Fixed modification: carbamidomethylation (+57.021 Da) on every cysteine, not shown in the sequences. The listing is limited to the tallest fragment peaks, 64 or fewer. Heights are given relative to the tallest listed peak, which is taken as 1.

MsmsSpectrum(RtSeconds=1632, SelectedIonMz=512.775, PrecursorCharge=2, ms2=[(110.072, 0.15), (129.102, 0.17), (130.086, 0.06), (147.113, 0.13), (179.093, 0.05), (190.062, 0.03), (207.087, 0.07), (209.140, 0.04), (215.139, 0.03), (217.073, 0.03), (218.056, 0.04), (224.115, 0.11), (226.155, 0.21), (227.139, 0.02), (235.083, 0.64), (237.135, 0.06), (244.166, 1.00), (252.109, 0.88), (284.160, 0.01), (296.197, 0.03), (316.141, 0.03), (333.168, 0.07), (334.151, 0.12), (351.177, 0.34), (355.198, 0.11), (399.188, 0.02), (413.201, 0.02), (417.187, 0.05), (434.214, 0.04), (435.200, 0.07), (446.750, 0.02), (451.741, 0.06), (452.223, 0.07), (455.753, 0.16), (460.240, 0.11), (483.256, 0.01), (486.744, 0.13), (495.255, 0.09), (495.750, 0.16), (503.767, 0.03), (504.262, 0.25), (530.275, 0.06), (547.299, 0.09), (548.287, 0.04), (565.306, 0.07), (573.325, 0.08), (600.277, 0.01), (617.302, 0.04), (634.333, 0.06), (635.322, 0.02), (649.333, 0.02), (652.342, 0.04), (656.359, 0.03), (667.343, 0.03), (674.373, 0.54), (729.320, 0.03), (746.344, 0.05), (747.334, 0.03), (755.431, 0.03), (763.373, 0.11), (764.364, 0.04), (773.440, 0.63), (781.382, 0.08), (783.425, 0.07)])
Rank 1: NHVTLSQ[+0.9840]PK (very high, 99%)
PTMs: deamidation on Q7
Explained intensity: 85%
Bonds covered: 8 of 8
Fragment matches:
y2 244.166
b2 252.109
b2-NH3 235.083
y7 773.440
y6 674.373
b3 351.177
precursor-NH3++ 504.262
y2-H2O 226.155
y1-H2O 129.102
y8++ 455.753
Imm-H 110.072
y1 147.113
b3-NH3 334.151
b7-H2O 763.373
y4 460.240
a2 224.115
y3-H2O 355.198
b5-H2O 547.299
b7 781.382
y5 573.325
b4-NH3 435.200
b3-H2O 333.168
b5 565.306
b4 452.223
internal HV 237.135
b6-H2O 634.333
y1-NH3 130.086
b4-H2O 434.214
internal HV-CO 209.140
b7-NH3 764.364
b6 652.342
b5-NH3 548.287
precursor-H2O++ 503.767
internal TL 215.139
y6-H2O 656.359
y7-H2O 755.431
y8-H2O++ 446.750
y2-NH3 227.139

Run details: Organism of origin: Homo sapiens. Fragmentation = HCD.